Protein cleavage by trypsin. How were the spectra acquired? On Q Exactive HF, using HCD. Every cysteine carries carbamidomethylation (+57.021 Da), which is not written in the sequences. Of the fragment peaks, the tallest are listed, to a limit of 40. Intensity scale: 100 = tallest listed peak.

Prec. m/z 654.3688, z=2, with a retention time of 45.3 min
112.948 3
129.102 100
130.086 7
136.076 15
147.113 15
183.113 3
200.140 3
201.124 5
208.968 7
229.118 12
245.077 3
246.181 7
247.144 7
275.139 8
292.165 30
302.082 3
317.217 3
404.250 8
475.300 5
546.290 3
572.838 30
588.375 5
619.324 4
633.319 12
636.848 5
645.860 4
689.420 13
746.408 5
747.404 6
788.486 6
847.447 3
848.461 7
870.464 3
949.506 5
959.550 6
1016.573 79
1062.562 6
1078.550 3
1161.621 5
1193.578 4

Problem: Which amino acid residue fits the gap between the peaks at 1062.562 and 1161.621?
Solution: Between the peaks lies a gap of 99.059, matching valine (V), for which the residue mass is 99.068.

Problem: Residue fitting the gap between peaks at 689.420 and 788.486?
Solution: They sit 99.066 apart, and that matches valine (V) (residue mass 99.068).

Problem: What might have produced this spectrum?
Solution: YKGGNVTLASAVK (99%)

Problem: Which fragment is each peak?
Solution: 129.102 y1-18; 1016.573 y11; 292.165 b2; 572.838 y12^2; 136.076 imm. Y; 147.113 y1; 689.420 y7; 275.139 b2-17; 404.250 y4; 246.181 y2; 130.086 y1-17; 1062.562 b11; 959.550 y10; 788.486 y8; 201.124 internal-VT; 588.375 y6; 1161.621 b12; 645.860 precursor-17^2; 619.324 b6; 317.217 y3; 183.113 internal-VT-18
Likely also present: LDETTLSAEQAK, 2+, precursor 653.33. Ions: 229.118 b2; 546.290 y5; 633.319 y6; 746.408 y7; 847.447 y8